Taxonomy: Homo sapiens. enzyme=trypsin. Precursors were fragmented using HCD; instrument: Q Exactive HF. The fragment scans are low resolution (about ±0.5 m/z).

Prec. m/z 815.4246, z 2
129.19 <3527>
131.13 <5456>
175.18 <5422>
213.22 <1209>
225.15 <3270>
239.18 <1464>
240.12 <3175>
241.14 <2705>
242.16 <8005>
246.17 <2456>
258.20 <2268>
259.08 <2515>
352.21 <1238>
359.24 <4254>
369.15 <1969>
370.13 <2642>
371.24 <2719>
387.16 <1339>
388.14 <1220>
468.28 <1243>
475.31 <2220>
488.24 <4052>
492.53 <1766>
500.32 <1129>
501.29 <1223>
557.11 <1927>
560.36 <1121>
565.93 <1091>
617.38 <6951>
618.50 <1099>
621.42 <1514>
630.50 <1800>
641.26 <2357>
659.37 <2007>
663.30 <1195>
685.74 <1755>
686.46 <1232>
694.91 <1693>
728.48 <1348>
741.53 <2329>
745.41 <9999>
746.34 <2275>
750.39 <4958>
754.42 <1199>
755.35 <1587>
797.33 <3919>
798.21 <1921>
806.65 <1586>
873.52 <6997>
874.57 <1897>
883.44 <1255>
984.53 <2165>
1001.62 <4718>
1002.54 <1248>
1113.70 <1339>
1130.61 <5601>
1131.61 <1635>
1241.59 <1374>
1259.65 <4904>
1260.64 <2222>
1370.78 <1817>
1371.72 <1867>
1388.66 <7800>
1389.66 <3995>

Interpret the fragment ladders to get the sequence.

Precursor at m/z 815.4246 and 2+, hence neutral mass 1628.835 Da.

Starting from water plus a proton (19.018), the y series reads from the C-terminus:
y1 175.18: +156.16 = R
y2 246.17: +70.99 = A
y3 359.24: +113.07 = L/I
y4 488.24: +129.00 = E
y5 617.38: +129.14 = E
y6 745.41: +128.03 = K/Q
y7 873.52: +128.11 = K/Q
y8 1001.62: +128.10 = K/Q
y9 1130.61: +128.99 = E
y10 1259.65: +129.04 = E
y11 1388.66: +129.01 = E
From the final y ion to the whole peptide (MH+): 241.18 = a gap (could be K/Q + L/I, in either order)

b series | from N-terminus | start H+ (1.007):
b2 242.16: +241.15 = a gap (could be K/Q + L/I, in either order)
b3 371.24: +129.08 = E
b4 500.32: +129.08 = E

The steps fix <gap 241.15>EEE(K/Q)(K/Q)(K/Q)EELAR, where a mass stands for residues that they leave open. L is written for L/I.

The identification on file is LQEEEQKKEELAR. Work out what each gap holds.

241.15: LQ, 241.143 by calculation
Peptide mass: 1628.837 Da (calculated).

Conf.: 0.99
What each peak is: 175.18 = y1, 225.15 = b2-NH3, 242.16 = b2, 246.17 = y2, 359.24 = y3, 371.24 = b3, 488.24 = y4, 500.32 = b4, 501.29 = y8²⁺, 565.93 = y9²⁺, 617.38 = y5, 618.50 = y5 13C, 630.50 = y10²⁺, 694.91 = y11²⁺, 728.48 = b12²⁺ or y6-NH3, 745.41 = y6, 746.34 = y6 13C, 806.65 = p-H2O²⁺, 873.52 = y7, 874.57 = y7 13C, 984.53 = y8-NH3, 1001.62 = y8, 1002.54 = y8 13C, 1130.61 = y9, 1131.61 = y9 13C, 1259.65 = y10, 1260.64 = y10 13C, 1371.72 = y11-NH3, 1388.66 = y11, 1389.66 = y11 13C